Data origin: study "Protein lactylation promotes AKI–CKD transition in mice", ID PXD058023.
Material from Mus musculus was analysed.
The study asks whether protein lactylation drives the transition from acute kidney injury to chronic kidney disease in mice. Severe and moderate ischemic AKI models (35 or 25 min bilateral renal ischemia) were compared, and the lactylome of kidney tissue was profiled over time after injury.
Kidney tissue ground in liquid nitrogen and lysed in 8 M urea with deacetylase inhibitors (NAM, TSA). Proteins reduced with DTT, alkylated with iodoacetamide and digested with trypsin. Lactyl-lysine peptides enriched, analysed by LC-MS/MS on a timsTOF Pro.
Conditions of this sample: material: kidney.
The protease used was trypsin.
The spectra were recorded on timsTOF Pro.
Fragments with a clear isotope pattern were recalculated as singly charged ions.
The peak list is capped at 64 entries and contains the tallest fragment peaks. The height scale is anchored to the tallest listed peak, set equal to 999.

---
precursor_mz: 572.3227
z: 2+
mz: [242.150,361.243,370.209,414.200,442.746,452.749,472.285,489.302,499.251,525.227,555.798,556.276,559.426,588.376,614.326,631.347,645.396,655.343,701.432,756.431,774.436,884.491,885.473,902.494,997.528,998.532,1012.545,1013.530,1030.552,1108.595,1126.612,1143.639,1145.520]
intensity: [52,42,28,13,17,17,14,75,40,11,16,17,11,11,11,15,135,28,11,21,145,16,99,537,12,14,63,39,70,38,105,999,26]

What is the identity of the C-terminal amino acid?
K = lysine.

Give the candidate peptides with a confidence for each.
1. LQQEGVQK(hib)K - 90%

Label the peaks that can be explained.
* 361.243 = y2
* 489.302 = y3
* 588.376 = y4
* 645.396 = y5
* 774.436 = y6
* 902.494 = y7
* 1030.552 = y8
* 242.150 = b2
* 370.209 = b3
* 499.251 = b4
* 556.276 = b5
* 655.343 = b6
* 997.528 = b8
* 472.285 = y3-17
* 756.431 = y6-18
* 884.491 = y7-18
* 885.473 = y7-17
* 442.746 = y7-18(2+)
* 1012.545 = y8-18
* 1013.530 = y8-17
* 1143.639 = p
* 414.200 = int(QEGV)
* 998.532 = b8 iso1

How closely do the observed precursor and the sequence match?
The expected m/z is 572.3220, making the error +1.1 ppm.

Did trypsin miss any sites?
There are none.